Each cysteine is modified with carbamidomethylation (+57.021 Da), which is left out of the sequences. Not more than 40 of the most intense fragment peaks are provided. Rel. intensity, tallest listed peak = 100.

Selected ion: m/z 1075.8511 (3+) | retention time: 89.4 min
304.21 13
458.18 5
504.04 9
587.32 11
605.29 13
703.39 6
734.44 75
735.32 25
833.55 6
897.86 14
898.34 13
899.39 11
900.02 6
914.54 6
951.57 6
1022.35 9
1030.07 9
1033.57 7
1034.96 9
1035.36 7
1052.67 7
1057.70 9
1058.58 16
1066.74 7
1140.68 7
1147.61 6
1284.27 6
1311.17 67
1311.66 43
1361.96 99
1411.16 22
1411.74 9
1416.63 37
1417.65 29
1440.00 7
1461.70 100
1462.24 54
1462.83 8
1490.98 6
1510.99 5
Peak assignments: y(6) = 703.39; y(9) = 1022.35; y(19)++ = 1034.96; y(24)++ = 1311.17; y(25)++ = 1361.96; y(26)++ = 1411.16; y(27)++ = 1461.70; y(28)++ = 1510.99; b(3) = 304.21; b(5) = 504.04; b(6) = 605.29; b(9) = 914.54; b(27)++ = 1440.00; y(21)-H2O++ = 1147.61; b(6)-H2O = 587.32; b(11)-NH3 = 1140.68
Candidates, best first:
  M[Oxidation]GVTVTPVISRPEGTGWTGCTGYVQEVAEK (confidence 90%)
Mass error: -5.2 ppm
Matched intensity: 48%
Cleavages seen: 10 of 29
Measured neutral mass: 3224.531 Da
Order not fixed by the main ion series: M1-G2, P7-I9, S10-R11, P12-T21, G22-V24, Q25-V27, A28-K30

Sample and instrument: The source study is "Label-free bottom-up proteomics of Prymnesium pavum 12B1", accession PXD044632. The specimen is from Prymnesium parvum. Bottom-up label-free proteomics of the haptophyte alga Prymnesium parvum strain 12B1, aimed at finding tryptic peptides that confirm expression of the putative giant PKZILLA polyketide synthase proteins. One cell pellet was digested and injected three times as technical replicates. Enzyme: trypsin. The instrument in this experiment was Orbitrap Fusion; ions were fragmented by CID. Low-resolution MS/MS; allow 0.5 m/z on fragment masses.